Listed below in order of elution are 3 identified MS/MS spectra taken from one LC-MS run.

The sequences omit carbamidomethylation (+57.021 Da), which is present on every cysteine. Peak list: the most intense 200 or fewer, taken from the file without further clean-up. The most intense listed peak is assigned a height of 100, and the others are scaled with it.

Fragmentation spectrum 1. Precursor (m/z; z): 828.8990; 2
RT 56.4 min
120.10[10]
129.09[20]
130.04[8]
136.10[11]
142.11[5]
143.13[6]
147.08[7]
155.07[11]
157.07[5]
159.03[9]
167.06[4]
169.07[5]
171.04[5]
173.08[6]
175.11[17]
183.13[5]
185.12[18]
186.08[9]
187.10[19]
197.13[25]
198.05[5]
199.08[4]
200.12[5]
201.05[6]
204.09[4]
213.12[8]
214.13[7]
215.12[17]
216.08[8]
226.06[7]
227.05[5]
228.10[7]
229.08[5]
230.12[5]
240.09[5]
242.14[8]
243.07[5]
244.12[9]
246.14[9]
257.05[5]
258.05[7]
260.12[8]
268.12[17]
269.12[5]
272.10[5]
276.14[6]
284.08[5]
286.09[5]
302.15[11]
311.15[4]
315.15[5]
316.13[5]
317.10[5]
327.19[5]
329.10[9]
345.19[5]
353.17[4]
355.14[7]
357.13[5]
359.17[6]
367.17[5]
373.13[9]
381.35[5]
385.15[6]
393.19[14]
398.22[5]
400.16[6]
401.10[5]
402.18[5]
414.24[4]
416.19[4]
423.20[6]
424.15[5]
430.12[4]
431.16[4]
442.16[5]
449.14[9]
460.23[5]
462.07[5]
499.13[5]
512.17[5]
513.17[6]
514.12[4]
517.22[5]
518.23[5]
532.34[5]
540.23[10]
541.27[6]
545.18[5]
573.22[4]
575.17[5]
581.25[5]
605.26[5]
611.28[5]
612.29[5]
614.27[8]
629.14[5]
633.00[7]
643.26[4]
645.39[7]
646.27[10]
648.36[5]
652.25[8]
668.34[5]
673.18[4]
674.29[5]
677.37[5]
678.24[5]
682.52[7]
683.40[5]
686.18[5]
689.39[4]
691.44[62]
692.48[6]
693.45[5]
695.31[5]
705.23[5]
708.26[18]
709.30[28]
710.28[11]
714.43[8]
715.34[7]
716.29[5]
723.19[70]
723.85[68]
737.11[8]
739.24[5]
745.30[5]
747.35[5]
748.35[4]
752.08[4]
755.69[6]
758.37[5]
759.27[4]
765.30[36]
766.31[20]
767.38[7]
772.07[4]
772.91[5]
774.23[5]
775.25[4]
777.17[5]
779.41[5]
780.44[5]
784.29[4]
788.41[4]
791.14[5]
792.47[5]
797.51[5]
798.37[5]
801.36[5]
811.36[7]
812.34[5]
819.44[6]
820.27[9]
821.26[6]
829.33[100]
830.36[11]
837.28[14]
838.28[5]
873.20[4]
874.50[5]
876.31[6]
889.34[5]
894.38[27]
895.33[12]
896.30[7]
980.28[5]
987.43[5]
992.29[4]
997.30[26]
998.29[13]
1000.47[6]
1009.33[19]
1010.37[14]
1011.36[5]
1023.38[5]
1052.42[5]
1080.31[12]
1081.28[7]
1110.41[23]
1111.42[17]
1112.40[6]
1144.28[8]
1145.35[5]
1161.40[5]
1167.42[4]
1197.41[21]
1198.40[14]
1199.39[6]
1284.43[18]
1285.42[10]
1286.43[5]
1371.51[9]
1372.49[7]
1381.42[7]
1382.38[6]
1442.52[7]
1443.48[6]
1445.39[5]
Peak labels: 120.10 [immonium F] | 175.11 [y1+] | 187.10 [a2+] | 197.13 [b2-H2O+] | 215.12 [b2+] | 228.10 [y2-H2O+] | 246.14 [y2+] | 258.05 [a3+] | 268.12 [b3-H2O+] | 286.09 [b3+] | 345.19 [a4+] | 355.14 [b4-H2O+] | 373.13 [b4+] | 393.19 [y3+] | 442.16 [b5-H2O+] | 460.23 [b5+] | 540.23 [y4+] | 611.28 [y5+] | 648.36 [b7+] | 708.26 [y6+] | 745.30 [b8-H2O+] | 765.30 [y7+] | 766.31 [y7+ M+1] | 876.31 [y8-H2O+] | 894.38 [y8+] | 895.33 [y8+ M+1] | 1009.33 [y9+] | 1010.37 [y9+ M+1] | 1110.41 [y10+] | 1111.42 [y10+ M+1] | 1197.41 [y11+] | 1198.40 [y11+ M+1] | 1284.43 [y12+] | 1285.42 [y12+ M+1] | 1371.51 [y13+] | 1372.49 [y13+ M+1] | 1442.52 [y14+] | 1443.48 [y14+ M+1]
Best candidate: ITASSSTDEGPAFFAR
Conf.: secure
Calculated monoisotopic mass: 1655.7791 Da | Error: +2.6 ppm | Protein's organism: Exaiptasia diaphana

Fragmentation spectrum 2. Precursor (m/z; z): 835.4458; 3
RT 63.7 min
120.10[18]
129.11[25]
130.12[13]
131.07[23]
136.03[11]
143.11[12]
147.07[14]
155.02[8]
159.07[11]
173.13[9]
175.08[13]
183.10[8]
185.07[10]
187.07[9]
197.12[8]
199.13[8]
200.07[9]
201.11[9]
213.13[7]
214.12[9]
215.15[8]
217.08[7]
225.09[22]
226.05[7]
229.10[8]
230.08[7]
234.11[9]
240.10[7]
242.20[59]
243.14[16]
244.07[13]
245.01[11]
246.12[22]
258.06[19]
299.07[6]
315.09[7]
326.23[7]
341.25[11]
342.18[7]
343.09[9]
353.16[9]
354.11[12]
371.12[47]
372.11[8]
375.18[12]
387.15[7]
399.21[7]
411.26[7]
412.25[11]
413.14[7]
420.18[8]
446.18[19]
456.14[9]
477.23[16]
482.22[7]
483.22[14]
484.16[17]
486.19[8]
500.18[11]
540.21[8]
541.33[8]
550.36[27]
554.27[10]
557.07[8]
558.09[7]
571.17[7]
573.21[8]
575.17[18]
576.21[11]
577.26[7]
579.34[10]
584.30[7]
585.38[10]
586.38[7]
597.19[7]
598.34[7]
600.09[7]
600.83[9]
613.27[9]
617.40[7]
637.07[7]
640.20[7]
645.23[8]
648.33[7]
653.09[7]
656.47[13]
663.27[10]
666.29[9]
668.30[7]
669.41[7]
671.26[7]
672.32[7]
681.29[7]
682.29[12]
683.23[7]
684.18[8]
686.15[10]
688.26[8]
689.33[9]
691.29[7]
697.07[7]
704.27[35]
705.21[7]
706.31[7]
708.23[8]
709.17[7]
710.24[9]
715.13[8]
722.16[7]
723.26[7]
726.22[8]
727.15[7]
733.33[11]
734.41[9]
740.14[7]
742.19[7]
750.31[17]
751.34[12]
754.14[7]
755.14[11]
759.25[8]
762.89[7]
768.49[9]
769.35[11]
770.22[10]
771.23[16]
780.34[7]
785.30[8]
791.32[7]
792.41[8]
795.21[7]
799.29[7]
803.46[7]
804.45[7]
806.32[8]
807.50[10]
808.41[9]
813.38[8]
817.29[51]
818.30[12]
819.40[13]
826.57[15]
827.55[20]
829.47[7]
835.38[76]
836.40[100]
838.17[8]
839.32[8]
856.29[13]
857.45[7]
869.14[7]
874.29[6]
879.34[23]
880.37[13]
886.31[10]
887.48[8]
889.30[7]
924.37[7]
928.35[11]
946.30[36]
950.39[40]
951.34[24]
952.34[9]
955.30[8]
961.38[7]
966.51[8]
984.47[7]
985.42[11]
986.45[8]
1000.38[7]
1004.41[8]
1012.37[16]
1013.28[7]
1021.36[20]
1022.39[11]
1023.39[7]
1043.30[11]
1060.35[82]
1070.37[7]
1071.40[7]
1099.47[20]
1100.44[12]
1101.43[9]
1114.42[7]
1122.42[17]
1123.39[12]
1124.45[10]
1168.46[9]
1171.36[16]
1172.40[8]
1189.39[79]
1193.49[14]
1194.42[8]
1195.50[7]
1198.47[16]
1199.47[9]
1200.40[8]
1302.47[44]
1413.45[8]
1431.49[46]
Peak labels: 129.11 [y1-H2O+] | 147.07 [y1+] | 214.12 [a2+] | 217.08 [y2-NH3+] | 225.09 [b2-NH3+] | 234.11 [y2+] | 242.20 [b2+ or b5++] | 315.09 [y3-H2O+] | 341.25 [b3+] | 412.25 [b4+] | 420.18 [y4+] | 477.23 [y5+] | 483.22 [b5+] | 550.36 [b11++] | 554.27 [b6+] | 576.21 [y6+] | 597.19 [y13++] | 656.47 [b13++] | 663.27 [y7+] | 682.29 [b7+] | 733.33 [y8-NH3+ or b15-H2O++] | 750.31 [y8+] | 769.35 [b8+] | 813.38 [b17++] | 879.34 [y9+] | 880.37 [y9+ M+1] | 950.39 [y10+] | 951.34 [y10+ M+1] | 984.47 [b10+] | 1004.41 [y11-NH3+] | 1021.36 [y11+] | 1022.39 [y11+ M+1] | 1099.47 [b11+] | 1100.44 [b11+ M+1] | 1122.42 [y12+] | 1123.39 [y12+ M+1] | 1193.49 [y13+] | 1194.42 [y13+ M+1] | 1198.47 [b12+] | 1199.47 [b12+ M+1]
Best candidate: KLVAAAQSSQDVLATAAESSVGSVSK
Conf.: secure
Calculated monoisotopic mass: 2503.3130 Da | Error: +1.0 ppm | Protein's organism: Exaiptasia diaphana

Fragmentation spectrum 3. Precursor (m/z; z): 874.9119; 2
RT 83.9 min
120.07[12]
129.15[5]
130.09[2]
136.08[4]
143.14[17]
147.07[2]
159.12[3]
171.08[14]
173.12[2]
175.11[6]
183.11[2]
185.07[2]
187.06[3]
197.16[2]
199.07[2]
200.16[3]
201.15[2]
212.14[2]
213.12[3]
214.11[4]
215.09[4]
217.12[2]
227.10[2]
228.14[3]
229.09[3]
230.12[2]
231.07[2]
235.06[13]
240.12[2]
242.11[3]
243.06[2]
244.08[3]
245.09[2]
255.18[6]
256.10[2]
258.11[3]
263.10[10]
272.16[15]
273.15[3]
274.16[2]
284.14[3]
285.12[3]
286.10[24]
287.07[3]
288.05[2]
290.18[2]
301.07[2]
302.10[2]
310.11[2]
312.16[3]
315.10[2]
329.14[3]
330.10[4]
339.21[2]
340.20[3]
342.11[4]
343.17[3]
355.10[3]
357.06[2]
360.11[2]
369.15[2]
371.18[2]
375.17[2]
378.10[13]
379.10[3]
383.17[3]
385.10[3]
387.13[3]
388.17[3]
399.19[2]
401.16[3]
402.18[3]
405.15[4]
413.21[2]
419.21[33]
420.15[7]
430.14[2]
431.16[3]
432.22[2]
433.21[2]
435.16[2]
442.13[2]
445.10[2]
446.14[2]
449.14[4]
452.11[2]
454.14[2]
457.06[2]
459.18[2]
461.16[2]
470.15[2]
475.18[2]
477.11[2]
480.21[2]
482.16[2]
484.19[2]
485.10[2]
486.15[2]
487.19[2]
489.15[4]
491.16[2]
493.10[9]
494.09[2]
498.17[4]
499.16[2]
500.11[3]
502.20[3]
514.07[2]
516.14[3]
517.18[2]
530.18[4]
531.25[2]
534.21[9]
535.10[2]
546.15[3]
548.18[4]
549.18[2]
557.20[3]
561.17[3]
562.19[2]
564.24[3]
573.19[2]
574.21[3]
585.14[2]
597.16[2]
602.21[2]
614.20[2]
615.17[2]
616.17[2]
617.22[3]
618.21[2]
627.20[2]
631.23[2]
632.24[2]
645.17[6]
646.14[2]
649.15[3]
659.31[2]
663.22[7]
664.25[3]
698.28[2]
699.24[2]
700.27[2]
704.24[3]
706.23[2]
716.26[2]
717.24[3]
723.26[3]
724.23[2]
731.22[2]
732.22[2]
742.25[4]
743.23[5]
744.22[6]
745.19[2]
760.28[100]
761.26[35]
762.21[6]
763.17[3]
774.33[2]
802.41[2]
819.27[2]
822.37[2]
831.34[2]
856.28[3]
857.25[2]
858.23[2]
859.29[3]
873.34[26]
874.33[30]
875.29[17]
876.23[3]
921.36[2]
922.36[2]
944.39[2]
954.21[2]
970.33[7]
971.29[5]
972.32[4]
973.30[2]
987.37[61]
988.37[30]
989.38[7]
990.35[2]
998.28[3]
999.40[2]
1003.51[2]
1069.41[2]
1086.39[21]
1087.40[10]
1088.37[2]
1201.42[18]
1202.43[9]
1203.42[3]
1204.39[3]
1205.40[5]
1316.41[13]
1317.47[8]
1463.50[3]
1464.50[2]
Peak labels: 120.07 [immonium F] | 143.14 [a2+] | 171.08 [b2+] | 175.11 [y1+] | 258.11 [a3+] | 272.16 [y2+] | 286.10 [b3+] | 401.16 [y3-H2O+] | 405.15 [a4+] | 419.21 [y3+] | 420.15 [y3+ M+1] | 516.14 [y4-H2O+] | 530.18 [b5-H2O+] | 534.21 [y4+] | 535.10 [y4+ M+1] | 548.18 [b5+] | 549.18 [b5+ M+1] | 742.25 [y6-H2O+] | 743.23 [y6-NH3+] | 744.22 [b7-H2O+] | 745.19 [b7-H2O+ M+1] | 760.28 [y6+] | 761.26 [y6+ M+1] | 859.29 [b8-NH3+] | 987.37 [y8+] | 988.37 [y8+ M+1] | 1086.39 [b10+ or y9+] | 1201.42 [y10+] | 1202.43 [y10+ M+1] | 1316.41 [y11+] | 1317.47 [y11+ M+1]
Best candidate: GLDFDDVNLPEDFPR
Conf.: secure
Calculated monoisotopic mass: 1747.8053 Da | Error: +2.2 ppm | Protein's organism: Exaiptasia diaphana

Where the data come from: The sample analysed here came from Exaiptasia diaphana. Sample details: material: host tissue fraction (symbionts removed). Digestion: trypsin. The spectra come from Orbitrap Fusion Lumos, and fragmentation was by HCD. Fragments were measured at unit resolution, so match them within 0.5 m/z.